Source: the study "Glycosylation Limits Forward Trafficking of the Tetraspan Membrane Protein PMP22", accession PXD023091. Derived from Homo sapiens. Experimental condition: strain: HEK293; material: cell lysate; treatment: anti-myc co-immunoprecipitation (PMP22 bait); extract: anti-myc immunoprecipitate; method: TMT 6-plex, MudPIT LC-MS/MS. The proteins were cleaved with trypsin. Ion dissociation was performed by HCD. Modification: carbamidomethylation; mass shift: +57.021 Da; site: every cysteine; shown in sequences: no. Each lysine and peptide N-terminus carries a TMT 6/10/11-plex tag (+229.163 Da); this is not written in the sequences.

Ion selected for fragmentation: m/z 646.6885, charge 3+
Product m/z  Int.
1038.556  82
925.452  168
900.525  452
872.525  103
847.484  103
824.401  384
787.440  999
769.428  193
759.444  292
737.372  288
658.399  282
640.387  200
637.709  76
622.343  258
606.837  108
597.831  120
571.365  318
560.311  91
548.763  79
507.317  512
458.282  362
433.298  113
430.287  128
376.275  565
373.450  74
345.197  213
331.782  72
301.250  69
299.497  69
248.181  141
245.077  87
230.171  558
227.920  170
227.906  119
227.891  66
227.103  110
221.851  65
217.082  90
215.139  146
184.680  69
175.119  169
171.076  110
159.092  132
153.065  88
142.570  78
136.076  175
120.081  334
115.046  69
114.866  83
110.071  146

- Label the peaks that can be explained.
  215.139 is internal LT | 217.082 is internal SE | 230.171 is intact tag | 345.197 is b(1) | 376.275 is y(1) | 430.287 is a(2) | 458.282 is b(2) | 507.317 is y(2) | 571.365 is b(3) | 622.343 is y(3) | 640.387 is b(4)-H2O | 658.399 is b(4) | 737.372 is y(4) | 759.444 is a(5) | 769.428 is b(5)-H2O | 787.440 is b(5) | 824.401 is y(5) | 872.525 is a(6) | 900.525 is b(6) | 925.452 is y(6)

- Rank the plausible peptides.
  DIISELLTSDDMK (firm, 99%)